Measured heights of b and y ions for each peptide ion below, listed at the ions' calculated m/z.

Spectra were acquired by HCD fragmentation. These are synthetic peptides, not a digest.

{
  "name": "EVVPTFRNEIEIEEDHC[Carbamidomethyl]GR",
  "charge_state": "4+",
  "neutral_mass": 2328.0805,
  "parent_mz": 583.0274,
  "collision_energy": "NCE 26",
  "MZ": [229.118, 265.119, 328.187, 508.217, 552.918, 572.738, 601.941, 629.280, 635.623, 667.974, 700.997, 773.299, 902.342],
  "I": [12, 2, 2, 3, 2, 5, 5, 2, 10, 100, 20, 2, 3],
  "ion": ["b2", "y4^2+", "b3", "y8^2+", "y13^3+", "y9^2+", "y14^3+", "y10^2+", "y15^3+", "y16^3+", "y17^3+", "y6", "y7"]
}

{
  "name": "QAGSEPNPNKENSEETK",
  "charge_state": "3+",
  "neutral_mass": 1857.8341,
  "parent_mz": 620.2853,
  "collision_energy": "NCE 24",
  "MZ": [200.103, 248.160, 588.281, 593.278, 693.828, 707.321, 758.350, 801.866, 830.376, 836.363, 865.895, 1175.554],
  "I": [4, 4, 19, 2, 100, 4, 8, 4, 25, 4, 6, 2],
  "ion": ["b2", "y2", "y10^2+", "y5", "y12^2+", "y6", "y13^2+", "y14^2+", "y15^2+", "y7", "y16^2+", "y10"]
}

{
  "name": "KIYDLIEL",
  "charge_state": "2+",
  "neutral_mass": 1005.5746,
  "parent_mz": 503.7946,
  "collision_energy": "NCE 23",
  "MZ": [132.102, 242.186, 261.145, 373.726, 374.229, 405.250, 438.247, 520.277, 633.361, 746.445, 875.487],
  "I": [47, 2, 25, 5, 6, 4, 6, 6, 46, 100, 83],
  "ion": ["y1", "b2", "y2", "b6^2+", "y3", "b3", "b7^2+", "b4", "b5", "b6", "b7"]
}